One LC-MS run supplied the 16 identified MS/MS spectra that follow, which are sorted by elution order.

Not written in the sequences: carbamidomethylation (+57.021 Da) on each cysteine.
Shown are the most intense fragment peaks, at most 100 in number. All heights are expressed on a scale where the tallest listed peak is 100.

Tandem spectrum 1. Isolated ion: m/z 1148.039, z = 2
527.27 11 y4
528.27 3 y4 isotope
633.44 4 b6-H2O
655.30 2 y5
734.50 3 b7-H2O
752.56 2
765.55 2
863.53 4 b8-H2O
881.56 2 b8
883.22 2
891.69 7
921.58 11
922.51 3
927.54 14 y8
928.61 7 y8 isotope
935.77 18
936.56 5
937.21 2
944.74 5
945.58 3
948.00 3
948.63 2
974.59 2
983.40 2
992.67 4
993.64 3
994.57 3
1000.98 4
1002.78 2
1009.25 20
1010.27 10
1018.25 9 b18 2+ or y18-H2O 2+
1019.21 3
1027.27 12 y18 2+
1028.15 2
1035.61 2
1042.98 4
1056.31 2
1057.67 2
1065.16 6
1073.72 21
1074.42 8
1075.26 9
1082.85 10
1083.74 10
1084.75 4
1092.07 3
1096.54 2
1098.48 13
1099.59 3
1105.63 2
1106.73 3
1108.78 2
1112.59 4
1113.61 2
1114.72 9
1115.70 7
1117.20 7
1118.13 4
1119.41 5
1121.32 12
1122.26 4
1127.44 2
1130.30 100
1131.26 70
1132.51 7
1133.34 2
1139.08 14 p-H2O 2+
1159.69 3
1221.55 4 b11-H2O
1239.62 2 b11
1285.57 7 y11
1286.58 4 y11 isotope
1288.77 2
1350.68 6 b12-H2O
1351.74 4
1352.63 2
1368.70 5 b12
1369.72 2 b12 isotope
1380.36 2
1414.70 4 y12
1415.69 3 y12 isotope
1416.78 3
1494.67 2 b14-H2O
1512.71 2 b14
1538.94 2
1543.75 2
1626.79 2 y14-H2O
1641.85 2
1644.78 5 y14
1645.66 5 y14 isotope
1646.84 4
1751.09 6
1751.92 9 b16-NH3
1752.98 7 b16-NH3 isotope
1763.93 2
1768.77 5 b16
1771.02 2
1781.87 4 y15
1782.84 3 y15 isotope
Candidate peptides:
- ELGTLHTEETQEGSQKHEEL (0.99)
Monoisotopic mass: 2294.0662 Da
Taxon: Mus musculus

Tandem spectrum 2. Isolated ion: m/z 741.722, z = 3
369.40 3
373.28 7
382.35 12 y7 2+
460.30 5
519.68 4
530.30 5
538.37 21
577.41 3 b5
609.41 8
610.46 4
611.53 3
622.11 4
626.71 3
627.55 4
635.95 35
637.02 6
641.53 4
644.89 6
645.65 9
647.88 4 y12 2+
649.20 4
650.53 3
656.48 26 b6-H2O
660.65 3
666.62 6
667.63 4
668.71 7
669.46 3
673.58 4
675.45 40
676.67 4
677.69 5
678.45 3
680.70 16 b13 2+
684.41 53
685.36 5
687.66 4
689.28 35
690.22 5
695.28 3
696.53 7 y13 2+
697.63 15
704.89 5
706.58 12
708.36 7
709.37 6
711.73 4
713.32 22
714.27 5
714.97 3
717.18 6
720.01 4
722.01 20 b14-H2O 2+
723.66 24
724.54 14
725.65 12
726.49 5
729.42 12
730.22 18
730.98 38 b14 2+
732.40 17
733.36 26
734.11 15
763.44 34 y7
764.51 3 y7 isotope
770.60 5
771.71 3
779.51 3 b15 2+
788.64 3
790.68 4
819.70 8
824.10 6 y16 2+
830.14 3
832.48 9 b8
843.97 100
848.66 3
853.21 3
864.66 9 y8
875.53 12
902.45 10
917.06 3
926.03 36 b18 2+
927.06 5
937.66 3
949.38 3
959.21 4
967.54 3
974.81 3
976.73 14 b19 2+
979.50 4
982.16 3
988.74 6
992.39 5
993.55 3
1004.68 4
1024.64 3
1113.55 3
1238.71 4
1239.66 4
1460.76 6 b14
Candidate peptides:
- RFSVSPASPSSQQTPPPVTPR (0.99)
Monoisotopic mass: 2222.1444 Da
Taxon: Mus musculus

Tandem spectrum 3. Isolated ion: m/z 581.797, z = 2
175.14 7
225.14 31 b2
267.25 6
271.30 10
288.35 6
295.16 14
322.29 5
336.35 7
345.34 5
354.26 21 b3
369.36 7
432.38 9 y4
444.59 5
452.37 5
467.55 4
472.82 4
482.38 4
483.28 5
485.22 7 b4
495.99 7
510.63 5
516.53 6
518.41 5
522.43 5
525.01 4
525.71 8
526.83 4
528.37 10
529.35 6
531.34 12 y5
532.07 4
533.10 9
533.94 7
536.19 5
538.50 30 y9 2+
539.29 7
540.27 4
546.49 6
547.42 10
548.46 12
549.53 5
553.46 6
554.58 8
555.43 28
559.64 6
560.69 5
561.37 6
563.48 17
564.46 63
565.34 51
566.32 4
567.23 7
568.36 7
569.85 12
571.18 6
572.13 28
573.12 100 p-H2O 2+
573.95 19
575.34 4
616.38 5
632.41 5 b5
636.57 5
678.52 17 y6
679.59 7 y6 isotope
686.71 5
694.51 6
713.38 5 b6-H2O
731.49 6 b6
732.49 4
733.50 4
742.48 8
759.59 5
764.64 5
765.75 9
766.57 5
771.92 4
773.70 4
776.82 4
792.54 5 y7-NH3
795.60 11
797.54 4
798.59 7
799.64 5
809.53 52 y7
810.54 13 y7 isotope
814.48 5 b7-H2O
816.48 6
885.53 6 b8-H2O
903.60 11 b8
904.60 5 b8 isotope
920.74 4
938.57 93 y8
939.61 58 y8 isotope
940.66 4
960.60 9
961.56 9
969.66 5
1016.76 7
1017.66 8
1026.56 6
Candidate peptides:
- SHEMFVTAIK (0.99)
Monoisotopic mass: 1161.5852 Da
Taxon: Mus musculus

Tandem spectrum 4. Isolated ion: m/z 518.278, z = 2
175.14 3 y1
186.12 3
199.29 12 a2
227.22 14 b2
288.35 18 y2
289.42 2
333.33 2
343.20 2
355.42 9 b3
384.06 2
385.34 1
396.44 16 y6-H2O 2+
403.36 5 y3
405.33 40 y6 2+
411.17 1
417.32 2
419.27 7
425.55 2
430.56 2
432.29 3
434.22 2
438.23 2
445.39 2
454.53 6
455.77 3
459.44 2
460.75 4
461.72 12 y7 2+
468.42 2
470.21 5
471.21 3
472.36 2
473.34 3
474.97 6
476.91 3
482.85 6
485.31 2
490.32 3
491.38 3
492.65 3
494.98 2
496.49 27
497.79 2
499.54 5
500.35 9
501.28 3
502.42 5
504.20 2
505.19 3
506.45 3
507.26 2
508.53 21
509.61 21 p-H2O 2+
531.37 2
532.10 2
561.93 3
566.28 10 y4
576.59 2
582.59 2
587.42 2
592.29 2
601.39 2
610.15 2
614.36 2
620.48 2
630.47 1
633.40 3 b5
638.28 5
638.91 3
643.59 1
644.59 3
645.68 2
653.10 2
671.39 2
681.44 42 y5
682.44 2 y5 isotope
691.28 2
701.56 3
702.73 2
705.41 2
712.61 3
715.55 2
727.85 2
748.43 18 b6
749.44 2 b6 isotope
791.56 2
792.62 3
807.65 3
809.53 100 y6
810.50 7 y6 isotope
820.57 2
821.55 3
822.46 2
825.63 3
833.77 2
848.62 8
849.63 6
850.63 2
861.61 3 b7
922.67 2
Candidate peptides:
- LLQDYDLR (0.99)
Monoisotopic mass: 1034.5397 Da
Taxon: Mus musculus

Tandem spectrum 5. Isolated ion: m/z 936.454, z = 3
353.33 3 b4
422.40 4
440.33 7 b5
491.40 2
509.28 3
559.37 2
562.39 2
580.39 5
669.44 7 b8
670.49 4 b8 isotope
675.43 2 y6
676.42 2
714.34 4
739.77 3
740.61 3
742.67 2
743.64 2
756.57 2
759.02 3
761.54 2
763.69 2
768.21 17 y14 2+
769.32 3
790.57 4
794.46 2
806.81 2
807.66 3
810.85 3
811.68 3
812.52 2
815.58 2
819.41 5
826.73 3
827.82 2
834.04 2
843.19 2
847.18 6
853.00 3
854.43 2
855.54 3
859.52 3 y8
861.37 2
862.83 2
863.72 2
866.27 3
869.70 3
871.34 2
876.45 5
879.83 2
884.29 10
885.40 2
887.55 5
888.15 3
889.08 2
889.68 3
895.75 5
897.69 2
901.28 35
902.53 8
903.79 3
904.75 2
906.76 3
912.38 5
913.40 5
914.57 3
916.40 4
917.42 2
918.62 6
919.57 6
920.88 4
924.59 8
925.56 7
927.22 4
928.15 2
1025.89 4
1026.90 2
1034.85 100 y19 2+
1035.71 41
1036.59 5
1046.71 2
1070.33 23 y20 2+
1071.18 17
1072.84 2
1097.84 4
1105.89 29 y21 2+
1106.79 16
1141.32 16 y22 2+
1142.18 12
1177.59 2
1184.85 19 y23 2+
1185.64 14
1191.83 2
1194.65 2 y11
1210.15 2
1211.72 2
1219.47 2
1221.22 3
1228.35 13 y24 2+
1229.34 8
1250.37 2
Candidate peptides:
- (pyro)-QAGLSSAAAPFSSDSPRPTHPSPQSSTR (0.99)
Monoisotopic mass: 2806.3270 Da
Taxon: Mus musculus

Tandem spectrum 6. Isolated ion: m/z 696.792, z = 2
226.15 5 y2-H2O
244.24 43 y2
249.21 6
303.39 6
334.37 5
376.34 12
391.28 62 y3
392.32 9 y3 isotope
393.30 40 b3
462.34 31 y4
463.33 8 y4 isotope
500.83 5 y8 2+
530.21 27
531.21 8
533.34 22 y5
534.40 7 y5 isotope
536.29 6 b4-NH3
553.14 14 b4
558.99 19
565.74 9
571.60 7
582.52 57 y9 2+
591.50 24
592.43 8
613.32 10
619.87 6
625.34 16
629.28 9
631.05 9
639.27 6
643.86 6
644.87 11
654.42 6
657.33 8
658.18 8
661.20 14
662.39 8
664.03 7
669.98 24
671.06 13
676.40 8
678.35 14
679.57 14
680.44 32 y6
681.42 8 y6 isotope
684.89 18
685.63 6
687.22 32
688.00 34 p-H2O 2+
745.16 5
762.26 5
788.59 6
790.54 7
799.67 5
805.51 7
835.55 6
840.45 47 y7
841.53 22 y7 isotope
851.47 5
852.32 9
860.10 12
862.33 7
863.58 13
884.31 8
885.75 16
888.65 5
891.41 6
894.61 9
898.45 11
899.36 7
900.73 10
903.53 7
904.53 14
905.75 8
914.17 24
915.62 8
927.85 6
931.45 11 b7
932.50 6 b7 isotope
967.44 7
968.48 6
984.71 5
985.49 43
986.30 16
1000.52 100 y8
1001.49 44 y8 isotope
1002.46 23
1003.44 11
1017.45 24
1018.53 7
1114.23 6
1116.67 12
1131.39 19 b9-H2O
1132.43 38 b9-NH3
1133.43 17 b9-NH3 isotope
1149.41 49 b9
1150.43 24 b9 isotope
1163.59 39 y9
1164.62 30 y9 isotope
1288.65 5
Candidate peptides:
- NDYCCFAAFPK (0.99)
Monoisotopic mass: 1391.5638 Da
Taxon: Mus musculus

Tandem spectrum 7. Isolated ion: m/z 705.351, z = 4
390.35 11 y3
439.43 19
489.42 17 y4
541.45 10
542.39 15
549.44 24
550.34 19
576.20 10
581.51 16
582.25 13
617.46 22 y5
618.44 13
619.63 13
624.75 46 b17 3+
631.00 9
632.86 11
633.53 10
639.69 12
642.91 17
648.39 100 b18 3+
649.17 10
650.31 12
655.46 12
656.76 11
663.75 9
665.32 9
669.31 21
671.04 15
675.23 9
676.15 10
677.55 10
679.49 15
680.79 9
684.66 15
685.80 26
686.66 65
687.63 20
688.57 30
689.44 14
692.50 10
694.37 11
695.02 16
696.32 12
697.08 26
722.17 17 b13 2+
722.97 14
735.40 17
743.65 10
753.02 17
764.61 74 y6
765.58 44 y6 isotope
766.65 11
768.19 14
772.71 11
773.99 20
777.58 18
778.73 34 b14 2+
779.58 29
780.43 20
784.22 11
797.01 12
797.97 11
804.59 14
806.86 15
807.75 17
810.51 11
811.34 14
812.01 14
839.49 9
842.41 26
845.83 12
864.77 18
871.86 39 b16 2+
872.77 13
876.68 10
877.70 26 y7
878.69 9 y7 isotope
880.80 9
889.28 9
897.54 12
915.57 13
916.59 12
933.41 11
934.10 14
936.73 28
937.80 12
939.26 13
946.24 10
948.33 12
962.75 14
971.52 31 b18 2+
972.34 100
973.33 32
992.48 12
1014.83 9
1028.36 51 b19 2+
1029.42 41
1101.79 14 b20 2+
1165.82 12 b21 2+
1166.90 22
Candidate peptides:
- HYVGELYSHGADLLGEEAIFQVQDK (0.90)
Monoisotopic mass: 2817.3610 Da
Taxon: Mus musculus

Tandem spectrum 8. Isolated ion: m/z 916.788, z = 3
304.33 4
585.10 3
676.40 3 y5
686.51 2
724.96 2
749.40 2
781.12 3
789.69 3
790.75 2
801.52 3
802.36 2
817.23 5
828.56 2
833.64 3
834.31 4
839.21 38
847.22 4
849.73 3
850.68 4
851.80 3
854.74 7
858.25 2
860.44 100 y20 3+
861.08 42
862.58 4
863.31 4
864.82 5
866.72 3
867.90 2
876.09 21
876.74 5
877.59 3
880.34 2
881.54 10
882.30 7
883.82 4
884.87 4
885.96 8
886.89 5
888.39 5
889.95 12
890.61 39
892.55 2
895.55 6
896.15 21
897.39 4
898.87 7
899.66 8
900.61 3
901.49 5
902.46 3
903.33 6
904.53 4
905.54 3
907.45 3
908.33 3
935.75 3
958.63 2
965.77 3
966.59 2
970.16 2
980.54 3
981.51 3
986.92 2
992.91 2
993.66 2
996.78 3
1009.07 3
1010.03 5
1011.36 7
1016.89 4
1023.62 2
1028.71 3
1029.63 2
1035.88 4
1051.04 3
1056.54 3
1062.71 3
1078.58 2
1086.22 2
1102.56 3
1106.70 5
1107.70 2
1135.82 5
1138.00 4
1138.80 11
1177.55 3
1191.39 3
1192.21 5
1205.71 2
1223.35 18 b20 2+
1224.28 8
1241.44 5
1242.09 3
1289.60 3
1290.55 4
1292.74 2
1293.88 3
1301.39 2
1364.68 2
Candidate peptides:
- GLPPLHIYWM(ox)NIELEHIEQDER (0.90)
Monoisotopic mass: 2747.3377 Da
Taxon: Mus musculus

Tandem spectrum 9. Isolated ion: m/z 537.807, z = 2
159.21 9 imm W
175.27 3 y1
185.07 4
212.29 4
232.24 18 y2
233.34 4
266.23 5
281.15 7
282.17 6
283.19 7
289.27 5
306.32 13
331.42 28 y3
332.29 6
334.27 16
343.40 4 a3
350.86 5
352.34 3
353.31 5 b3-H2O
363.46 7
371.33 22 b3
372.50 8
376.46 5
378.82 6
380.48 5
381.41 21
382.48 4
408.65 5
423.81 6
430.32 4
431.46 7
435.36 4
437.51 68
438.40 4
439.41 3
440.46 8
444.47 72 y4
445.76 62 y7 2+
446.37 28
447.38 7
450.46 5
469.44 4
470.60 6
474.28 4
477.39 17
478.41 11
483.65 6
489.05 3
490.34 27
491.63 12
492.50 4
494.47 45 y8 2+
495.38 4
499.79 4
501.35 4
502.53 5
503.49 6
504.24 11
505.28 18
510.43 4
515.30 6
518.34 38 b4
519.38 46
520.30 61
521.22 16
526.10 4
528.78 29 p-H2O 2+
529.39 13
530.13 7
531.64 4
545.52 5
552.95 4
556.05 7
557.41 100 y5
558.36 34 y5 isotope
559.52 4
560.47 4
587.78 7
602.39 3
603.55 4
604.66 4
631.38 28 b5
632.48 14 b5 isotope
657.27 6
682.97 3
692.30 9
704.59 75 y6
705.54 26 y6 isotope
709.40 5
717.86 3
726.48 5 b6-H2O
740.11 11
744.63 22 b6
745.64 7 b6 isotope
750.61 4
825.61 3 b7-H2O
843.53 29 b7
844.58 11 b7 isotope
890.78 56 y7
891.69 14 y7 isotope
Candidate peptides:
- SPWFILVGR (0.99)
Monoisotopic mass: 1073.6022 Da
Taxon: Mus musculus

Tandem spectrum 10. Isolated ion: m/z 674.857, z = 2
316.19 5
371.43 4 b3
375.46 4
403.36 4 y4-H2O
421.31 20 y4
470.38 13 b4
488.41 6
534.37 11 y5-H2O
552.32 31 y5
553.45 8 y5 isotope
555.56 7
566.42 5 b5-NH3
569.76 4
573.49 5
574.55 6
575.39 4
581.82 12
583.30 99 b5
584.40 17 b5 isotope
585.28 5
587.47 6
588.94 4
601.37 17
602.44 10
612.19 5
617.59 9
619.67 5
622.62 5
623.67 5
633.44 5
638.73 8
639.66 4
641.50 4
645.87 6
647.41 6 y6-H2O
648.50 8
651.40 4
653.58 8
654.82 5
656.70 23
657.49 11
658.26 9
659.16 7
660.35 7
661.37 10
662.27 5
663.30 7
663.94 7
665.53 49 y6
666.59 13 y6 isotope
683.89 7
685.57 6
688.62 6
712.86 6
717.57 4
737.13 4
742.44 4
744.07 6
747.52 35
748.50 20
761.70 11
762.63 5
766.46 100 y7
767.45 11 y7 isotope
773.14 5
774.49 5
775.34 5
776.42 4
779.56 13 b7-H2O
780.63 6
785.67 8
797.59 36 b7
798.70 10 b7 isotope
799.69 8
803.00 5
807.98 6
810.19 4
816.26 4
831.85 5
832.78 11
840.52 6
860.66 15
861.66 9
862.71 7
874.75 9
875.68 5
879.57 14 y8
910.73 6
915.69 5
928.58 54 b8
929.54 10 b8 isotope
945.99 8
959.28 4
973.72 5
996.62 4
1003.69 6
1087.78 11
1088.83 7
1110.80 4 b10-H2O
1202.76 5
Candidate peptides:
- LEQVITLMSLDS (0.99)
Monoisotopic mass: 1347.6956 Da
Taxon: Mus musculus

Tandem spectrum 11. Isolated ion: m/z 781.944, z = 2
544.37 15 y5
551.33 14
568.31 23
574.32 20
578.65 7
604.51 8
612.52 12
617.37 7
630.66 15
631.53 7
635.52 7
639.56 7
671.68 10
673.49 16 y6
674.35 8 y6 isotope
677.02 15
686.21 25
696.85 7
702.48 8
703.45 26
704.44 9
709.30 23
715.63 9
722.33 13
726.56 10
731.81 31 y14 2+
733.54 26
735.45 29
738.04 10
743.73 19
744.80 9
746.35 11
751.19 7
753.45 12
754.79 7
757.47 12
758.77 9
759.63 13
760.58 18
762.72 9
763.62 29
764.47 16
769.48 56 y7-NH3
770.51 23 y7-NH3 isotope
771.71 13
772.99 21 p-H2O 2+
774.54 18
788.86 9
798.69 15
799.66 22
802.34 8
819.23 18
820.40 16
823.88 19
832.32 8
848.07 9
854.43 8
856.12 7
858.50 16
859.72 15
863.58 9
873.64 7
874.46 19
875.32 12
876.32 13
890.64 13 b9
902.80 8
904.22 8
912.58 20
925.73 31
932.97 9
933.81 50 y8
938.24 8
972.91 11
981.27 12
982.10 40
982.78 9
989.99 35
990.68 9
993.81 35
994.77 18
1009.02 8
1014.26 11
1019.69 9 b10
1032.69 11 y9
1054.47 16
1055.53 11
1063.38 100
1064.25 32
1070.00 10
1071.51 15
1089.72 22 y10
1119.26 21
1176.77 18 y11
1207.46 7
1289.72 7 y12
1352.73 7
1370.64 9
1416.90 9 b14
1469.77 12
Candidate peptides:
- TTALSGVFLENLGIK (0.98)
Monoisotopic mass: 1561.8716 Da
Taxon: Mus musculus

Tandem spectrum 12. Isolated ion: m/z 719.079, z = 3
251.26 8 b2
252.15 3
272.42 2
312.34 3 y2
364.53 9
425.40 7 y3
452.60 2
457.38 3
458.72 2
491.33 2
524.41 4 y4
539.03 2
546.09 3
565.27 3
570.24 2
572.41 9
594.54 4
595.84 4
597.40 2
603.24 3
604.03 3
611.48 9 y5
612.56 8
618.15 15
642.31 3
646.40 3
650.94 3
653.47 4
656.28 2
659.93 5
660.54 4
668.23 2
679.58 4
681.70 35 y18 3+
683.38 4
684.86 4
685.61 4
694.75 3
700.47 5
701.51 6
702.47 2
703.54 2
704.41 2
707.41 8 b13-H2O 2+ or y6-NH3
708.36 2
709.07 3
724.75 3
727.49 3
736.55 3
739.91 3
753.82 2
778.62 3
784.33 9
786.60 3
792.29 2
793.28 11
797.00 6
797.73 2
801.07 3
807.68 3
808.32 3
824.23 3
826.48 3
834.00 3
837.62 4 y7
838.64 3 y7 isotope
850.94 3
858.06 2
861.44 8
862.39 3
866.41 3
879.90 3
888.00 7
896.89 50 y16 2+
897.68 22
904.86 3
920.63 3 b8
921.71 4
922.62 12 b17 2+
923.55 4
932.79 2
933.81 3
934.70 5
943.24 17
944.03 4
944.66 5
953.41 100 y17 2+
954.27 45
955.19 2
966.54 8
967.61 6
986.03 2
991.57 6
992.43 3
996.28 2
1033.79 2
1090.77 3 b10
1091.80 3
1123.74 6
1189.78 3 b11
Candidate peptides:
- IHIAEDQLIGVELLSVLHR (0.99)
Monoisotopic mass: 2154.2161 Da
Taxon: Mus musculus

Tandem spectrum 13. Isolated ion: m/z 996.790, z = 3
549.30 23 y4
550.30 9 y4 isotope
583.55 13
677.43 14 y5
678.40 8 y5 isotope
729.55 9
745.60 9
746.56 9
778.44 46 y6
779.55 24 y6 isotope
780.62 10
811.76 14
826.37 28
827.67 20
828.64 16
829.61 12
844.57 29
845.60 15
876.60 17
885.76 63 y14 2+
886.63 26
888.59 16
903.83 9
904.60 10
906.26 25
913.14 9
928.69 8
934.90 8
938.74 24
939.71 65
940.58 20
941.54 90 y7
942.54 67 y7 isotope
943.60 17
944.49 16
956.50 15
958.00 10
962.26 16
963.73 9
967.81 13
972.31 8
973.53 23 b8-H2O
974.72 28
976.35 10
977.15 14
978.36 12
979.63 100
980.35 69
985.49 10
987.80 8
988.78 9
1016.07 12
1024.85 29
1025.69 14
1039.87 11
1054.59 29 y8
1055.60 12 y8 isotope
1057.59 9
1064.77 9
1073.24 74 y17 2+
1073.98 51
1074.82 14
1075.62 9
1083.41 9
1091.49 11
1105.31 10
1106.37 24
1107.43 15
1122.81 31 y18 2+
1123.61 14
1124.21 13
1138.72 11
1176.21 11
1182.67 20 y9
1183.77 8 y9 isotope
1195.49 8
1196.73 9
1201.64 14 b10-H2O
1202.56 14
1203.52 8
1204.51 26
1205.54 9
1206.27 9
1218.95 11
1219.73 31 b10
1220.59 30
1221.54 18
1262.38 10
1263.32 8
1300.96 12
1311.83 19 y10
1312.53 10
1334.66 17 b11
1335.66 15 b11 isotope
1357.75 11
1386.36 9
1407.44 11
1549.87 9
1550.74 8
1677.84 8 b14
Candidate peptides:
- AFTFDYVFDIDSQQEQIYTQCIEK (0.99)
Monoisotopic mass: 2987.3535 Da
Taxon: Mus musculus

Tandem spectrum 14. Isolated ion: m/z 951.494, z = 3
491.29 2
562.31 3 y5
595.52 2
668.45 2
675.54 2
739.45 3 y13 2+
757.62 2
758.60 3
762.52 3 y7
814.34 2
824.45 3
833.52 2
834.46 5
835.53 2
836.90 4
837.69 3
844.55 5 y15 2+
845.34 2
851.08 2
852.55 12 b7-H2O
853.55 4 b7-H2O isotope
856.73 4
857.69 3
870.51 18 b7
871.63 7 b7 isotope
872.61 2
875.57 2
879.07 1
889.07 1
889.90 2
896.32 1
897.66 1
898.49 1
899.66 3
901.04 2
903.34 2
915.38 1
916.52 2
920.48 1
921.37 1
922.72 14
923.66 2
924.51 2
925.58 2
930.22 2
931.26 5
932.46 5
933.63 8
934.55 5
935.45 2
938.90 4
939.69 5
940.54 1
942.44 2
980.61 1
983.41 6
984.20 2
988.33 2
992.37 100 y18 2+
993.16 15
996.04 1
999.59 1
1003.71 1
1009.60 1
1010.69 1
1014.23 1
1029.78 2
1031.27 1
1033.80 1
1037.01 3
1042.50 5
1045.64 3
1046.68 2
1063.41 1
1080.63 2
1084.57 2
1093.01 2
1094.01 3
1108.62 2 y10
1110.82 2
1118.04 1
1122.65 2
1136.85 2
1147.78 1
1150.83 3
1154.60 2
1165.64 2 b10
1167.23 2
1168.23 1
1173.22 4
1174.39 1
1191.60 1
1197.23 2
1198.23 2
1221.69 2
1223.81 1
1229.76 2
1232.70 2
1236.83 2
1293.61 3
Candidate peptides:
- YYLDITTPPTPLQLQQFASLATNEK (0.99)
Monoisotopic mass: 2851.4644 Da
Taxon: Mus musculus

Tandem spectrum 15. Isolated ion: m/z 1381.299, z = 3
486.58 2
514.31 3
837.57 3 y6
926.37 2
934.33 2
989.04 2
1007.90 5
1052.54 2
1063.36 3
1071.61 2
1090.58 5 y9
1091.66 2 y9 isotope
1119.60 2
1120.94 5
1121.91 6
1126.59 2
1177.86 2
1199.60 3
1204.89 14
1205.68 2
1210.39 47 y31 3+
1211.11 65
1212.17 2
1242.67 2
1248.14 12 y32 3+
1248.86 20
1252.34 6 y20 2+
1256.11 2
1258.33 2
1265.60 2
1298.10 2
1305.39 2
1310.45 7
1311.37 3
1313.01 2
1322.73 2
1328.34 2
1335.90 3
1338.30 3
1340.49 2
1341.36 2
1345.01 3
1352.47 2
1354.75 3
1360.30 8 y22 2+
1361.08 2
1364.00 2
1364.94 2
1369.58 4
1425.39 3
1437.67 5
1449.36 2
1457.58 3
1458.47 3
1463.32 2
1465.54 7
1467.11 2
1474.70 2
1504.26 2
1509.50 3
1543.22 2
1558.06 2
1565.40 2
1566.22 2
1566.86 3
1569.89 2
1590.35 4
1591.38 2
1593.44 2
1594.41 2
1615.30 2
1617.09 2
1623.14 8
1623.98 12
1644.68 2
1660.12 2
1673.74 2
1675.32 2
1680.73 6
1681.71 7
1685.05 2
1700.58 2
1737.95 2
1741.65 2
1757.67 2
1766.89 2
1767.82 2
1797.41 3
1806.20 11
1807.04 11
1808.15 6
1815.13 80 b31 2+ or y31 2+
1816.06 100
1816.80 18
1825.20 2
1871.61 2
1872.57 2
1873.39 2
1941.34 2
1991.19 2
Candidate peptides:
- LTWIPGDDNNSPITDYVVQFEEDQFQPGVWHDHSR (0.99)
Monoisotopic mass: 4140.8878 Da
Taxon: Mus musculus

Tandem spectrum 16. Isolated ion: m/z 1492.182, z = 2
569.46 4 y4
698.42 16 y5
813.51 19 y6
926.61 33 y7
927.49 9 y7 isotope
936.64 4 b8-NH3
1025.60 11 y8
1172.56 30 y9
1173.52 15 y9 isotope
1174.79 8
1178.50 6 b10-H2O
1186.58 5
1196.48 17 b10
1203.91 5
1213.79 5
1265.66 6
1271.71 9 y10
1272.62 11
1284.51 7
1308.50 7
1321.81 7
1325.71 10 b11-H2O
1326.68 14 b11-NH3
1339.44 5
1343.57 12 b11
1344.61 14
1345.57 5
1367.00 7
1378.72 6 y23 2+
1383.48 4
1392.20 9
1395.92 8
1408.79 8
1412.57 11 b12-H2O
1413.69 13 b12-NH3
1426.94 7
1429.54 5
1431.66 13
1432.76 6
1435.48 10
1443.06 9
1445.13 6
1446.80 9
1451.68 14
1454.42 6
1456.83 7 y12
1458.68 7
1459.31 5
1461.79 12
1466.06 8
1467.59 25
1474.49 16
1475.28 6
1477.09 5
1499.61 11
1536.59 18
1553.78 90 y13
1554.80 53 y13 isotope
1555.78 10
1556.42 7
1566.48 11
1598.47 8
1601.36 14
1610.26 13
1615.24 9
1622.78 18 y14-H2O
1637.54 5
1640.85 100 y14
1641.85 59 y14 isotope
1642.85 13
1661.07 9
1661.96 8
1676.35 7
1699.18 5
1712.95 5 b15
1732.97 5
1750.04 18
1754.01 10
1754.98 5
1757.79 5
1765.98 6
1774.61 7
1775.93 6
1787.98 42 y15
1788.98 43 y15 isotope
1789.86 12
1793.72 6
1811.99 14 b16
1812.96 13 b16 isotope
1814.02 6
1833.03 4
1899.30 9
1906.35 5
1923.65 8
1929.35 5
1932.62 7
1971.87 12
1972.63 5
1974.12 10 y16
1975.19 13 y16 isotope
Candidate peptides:
- LNDSYSCLGWFSPGQVFVLDEYCAR (0.90)
Monoisotopic mass: 2982.3317 Da

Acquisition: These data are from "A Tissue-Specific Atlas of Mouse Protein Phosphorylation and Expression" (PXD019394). The sample was taken from Mus musculus. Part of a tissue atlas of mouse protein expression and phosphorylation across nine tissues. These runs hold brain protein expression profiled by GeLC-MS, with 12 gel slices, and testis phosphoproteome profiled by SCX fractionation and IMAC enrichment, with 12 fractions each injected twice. The sample: run type: fraction series; material: brain; extract: whole proteome, in-gel tryptic digest; fraction: 3. Enzymatic digestion was performed using trypsin. Recorded with CID fragmentation (instrument: LTQ Orbitrap). Fragments were measured at unit resolution, so match them within 0.5 m/z.